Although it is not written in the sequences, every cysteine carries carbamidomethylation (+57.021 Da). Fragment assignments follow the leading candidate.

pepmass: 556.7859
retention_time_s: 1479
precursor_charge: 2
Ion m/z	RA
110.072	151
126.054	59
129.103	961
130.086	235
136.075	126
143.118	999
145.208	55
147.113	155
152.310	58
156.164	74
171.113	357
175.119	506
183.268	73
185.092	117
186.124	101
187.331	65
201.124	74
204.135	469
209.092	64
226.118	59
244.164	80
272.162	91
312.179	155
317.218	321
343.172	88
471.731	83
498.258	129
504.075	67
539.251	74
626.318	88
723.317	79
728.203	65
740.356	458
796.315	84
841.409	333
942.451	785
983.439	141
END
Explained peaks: {"110.07": "H immonium", "143.12": "a2", "171.11": "b2", "175.12": "y1", "201.12": "int. VT", "244.16": "a3", "272.16": "b3", "312.18": "y2", "471.73": "y7(2+)", "498.26": "y3", "626.32": "y4", "740.36": "y5", "841.41": "y6", "942.45": "y7"}
Rank 1: AVTTNQWHR, 99%
Elemental formula: C48H73N17O14
Share of listed intensity explained: 54%
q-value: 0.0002
From protein: SEC23-interacting protein (SEC23IP, Q9Y6Y8)
Position in protein: 373-381
Species: Homo sapiens
Stretches of unproven order: A1-V2

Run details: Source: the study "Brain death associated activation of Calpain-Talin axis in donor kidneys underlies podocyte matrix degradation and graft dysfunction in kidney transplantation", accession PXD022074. Species of origin: Homo sapiens. The sample: run type: fraction series; material: kidney cortex biopsy, pooled; fraction: gel slice 07. Enzyme: trypsin. Instrument used: Q Exactive HF.